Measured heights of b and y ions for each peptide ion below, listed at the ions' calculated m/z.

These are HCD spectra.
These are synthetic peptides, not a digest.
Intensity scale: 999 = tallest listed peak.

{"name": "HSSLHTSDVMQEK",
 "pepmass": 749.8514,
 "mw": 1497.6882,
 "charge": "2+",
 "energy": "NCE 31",
 "masses": [147.113, 225.098, 276.155, 312.130, 404.214, 425.214, 433.194, 482.728, 535.254, 537.748, 548.248, 562.273, 612.277, 634.323, 663.321, 676.799, 681.322, 749.350, 750.353, 836.382, 865.380, 937.430, 964.448, 1074.488, 1095.489, 1187.573, 1223.547, 1274.604, 1352.590, 1361.637],
 "heights": [280, 919, 400, 220, 190, 360, 509, 569, 340, 220, 210, 370, 220, 440, 130, 180, 450, 649, 999, 330, 539, 619, 450, 659, 460, 250, 230, 490, 120, 330],
 "label": ["y1", "b2", "y2", "b3", "y3", "b4", "b8++", "b9++", "y4", "y9++", "b10++", "b5", "b11++", "y5", "b6", "b12++", "y12++", "y6", "b7", "y7", "b8", "y8", "b9", "y9", "b10", "y10", "b11", "y11", "b12", "y12"]}

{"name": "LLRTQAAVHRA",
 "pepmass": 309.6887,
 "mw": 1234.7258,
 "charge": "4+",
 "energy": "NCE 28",
 "masses": [192.111, 241.645, 246.156, 277.164, 312.682, 337.193, 374.888, 383.215, 482.283, 505.286, 553.320, 624.358],
 "heights": [220, 180, 120, 100, 60, 60, 220, 999, 759, 60, 420, 200],
 "label": ["y3++", "y4++", "y2", "y5++", "y6++", "y9+++", "y10+++", "y3", "y4", "y9++", "y5", "y6"]}

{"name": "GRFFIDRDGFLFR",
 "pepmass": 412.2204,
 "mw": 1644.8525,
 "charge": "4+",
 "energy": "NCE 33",
 "masses": [161.597, 175.119, 214.130, 218.139, 322.187, 361.198, 435.271, 446.743, 455.748, 504.257, 508.267, 513.262, 530.284, 532.767, 569.804, 582.340, 606.301, 621.351, 639.361, 643.338, 736.378, 754.388, 1064.527],
 "heights": [10, 450, 320, 30, 999, 260, 390, 50, 370, 450, 460, 769, 20, 649, 380, 20, 240, 40, 100, 20, 90, 80, 10],
 "label": ["y2++", "y1", "b2", "y3++", "y2", "b3", "y3", "b7++", "y7++", "b8++", "b4", "y8++", "y12+++", "b9++", "y9++", "y4", "b10++", "b5", "y5", "y10++", "b6", "y6", "b9"]}

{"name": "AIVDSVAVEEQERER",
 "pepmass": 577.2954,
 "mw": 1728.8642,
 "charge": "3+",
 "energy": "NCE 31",
 "masses": [175.119, 185.128, 284.197, 423.707, 460.263, 537.762, 573.281, 622.815, 666.331, 723.845, 773.379, 829.921],
 "heights": [30, 170, 10, 20, 20, 30, 130, 60, 340, 480, 999, 10],
 "label": ["y1", "b2", "b3", "y6++", "y3", "y8++", "y9++", "y10++", "y11++", "y12++", "y13++", "y14++"]}

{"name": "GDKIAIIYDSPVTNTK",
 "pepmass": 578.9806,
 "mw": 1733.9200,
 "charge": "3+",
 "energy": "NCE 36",
 "masses": [147.113, 248.160, 301.151, 330.190, 362.203, 373.706, 414.235, 463.251, 485.272, 562.320, 598.356, 659.372, 711.440, 746.404, 861.431, 874.503, 989.530, 1024.495],
 "heights": [90, 150, 110, 440, 230, 60, 300, 719, 539, 290, 999, 819, 430, 410, 350, 10, 40, 170],
 "label": ["y1", "y2", "b3", "y6++", "y3", "y7++", "b4", "y4", "b5", "y5", "b6", "y6", "b7", "y7", "y8", "b8", "b9", "y9"]}

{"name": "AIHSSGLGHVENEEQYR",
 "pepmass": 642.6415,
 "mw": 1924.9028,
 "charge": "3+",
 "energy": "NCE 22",
 "masses": [322.187, 430.722, 480.257, 544.778, 759.353, 802.869, 871.398, 967.412],
 "heights": [500, 500, 333, 166, 333, 999, 500, 333],
 "label": ["b3", "b9++", "b10++", "b11++", "y13++", "y14++", "y15++", "y7"]}

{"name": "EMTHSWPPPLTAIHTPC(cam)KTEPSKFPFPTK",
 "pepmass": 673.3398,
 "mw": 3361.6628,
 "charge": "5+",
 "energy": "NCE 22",
 "masses": [147.113, 435.184, 483.711, 672.352, 696.031, 729.714, 767.408, 772.308, 799.759, 832.110, 832.429, 864.461],
 "heights": [100, 300, 150, 50, 50, 250, 150, 200, 999, 649, 949, 150],
 "label": ["y1", "b7++", "b8++", "y17+++", "y18+++", "y19+++", "y20+++", "b6", "y21+++", "y22+++", "y14++", "y23+++"]}

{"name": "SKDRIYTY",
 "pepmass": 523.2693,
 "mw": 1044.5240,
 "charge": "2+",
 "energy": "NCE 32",
 "masses": [182.081, 216.134, 244.135, 283.129, 300.677, 331.161, 382.208, 432.732, 479.753, 487.262, 600.346, 715.377, 763.410, 830.404, 864.457, 958.499],
 "heights": [924, 104, 104, 581, 30, 45, 179, 253, 149, 268, 313, 149, 775, 999, 283, 30],
 "label": ["y1", "b2", "b4++", "y2", "b5++", "b3", "b6++", "b7++", "y7++", "b4", "b5", "y5", "b6", "y6", "b7", "y7"]}

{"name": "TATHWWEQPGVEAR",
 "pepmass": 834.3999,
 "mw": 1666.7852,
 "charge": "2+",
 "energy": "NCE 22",
 "masses": [175.119, 246.156, 375.199, 411.199, 531.289, 597.278, 628.341, 697.834, 748.357, 756.400, 783.357, 885.442, 912.400, 1040.458, 1071.522, 1257.601, 1293.601, 1422.644, 1493.681],
 "heights": [46, 264, 207, 609, 34, 769, 976, 953, 896, 402, 321, 574, 356, 678, 999, 953, 149, 161, 46],
 "label": ["y1", "y2", "y3", "b4", "y5", "b5", "y6", "y11++", "y12++", "y7", "b6", "y8", "b7", "b8", "y9", "y10", "b11", "b12", "b13"]}